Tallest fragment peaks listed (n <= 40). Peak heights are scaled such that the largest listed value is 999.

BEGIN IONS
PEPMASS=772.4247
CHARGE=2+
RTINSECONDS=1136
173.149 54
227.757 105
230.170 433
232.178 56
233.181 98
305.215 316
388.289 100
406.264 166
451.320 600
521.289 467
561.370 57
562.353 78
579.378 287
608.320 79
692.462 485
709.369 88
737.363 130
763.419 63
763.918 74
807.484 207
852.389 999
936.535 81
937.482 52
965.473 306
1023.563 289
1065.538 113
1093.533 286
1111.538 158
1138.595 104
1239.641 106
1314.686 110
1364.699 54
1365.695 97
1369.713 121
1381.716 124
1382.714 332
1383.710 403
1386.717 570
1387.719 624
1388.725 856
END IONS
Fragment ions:
- y1 +K[TMTpro], 451.320
- y2 +Q, 579.378
- y3 +L, 692.462
- y4 +D, 807.484
- y5 +E, 936.535
- y6 +S, 1023.563
- y7 +D, 1138.595
- b1 +[TMTpro]-T, 406.264
- b2 +D, 521.289
- b3 +S, 608.320
- b4 +E, 737.363
- b5 +D, 852.389
- b6 +L, 965.473
- b7 +Q, 1093.533
- y2-H2O, 561.370
- y2-NH3, 562.353
- a4, 709.369
- a6, 937.482
- a7, 1065.538
- precursor-H2O++, 763.419
- precursor-NH3++, 763.918
- tag ion, 305.215
Suggested sequence: [TMTpro]-TDSEDLQK[TMTpro] (confidence 99%)
Monoisotopic mass: 1542.8386 Da; Mass error: -2.5 ppm; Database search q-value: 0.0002; Protein's organism: Homo sapiens; Observed mass: 1542.835 Da

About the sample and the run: The sample was obtained from Homo sapiens. Conditions of this sample: material: cells. The sample was digested using trypsin. Peptides were fragmented with HCD.